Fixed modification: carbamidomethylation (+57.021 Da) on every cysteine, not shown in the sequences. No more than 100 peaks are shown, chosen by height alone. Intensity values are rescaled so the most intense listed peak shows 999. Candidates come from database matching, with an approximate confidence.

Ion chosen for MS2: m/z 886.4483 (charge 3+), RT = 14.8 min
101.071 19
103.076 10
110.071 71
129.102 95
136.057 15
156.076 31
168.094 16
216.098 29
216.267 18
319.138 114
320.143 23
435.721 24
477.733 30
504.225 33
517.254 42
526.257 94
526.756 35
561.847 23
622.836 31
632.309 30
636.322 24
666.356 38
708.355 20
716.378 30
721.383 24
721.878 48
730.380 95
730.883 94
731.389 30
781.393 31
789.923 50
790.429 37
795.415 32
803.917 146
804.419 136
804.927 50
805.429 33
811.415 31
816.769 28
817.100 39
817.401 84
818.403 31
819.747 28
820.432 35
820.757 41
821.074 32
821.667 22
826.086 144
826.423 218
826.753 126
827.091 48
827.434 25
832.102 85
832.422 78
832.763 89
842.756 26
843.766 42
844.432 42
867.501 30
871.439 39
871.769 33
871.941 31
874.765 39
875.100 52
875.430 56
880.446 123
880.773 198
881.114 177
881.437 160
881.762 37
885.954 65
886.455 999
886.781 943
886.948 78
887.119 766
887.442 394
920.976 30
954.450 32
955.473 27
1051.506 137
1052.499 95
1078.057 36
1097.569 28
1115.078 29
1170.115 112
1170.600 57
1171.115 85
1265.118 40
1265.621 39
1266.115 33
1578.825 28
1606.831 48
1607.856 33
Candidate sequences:
  KGGSKGRLPSEFSQFPHGQKGQHY - 90%
Modified residues: none; Calculated mass: 2656.3259 Da; Precursor mass error: -1.1 ppm; Explained intensity: 24%; Backbone bonds with an ion: 10 of 23; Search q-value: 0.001; Protein match: Semenogelin-1 (SEMG1, P04279); Residues: 25-48; Measured neutral mass: 2656.323 Da; Termini: one end was not made by the enzyme; Order not shown by the fragments: G2-F12, G18-Q19, G21-Q22, H23-Y24
Annotation: 101.071 [imm. Q], 110.071 [imm. H], 216.098 [internal-SQ], 319.138 [y2+], 320.143 [y2+ isotope], 477.733 [y8++], 504.225 [y4+], 526.257 [y9++], 526.756 [y9++ isotope], 622.836 [b12++], 632.309 [y5+], 666.356 [b13++], 721.383 [b14-H2O++], 721.878 [b14-NH3++], 730.380 [b14++], 730.883 [b14++ isotope], 731.389 [b14++ 2nd isotope], 795.415 [b15-NH3++], 803.917 [b15++], 804.419 [b15++ isotope], 804.927 [b15++ 2nd isotope], 805.429 [b15++ 3rd isotope], 817.401 [y7+], 818.403 [y7+ isotope], 880.446 [precursor-H2O+++], 920.976 [b17++], 954.450 [y8+], 1051.506 [y9+], 1097.569 [b21-NH3++], 1170.115 [b22++], 1265.118 [y23++], 1265.621 [y23++ isotope], 1266.115 [y23++ 2nd isotope], 1606.831 [b15+]

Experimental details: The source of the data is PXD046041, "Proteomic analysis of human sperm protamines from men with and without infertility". The sample is from Homo sapiens. Recorded for this sample: material: sperm; extract: acid-extracted protamines, gel bands of protamine 1 and 2. The proteins underwent chymotrypsin digestion. MS instrument: Orbitrap Fusion Lumos.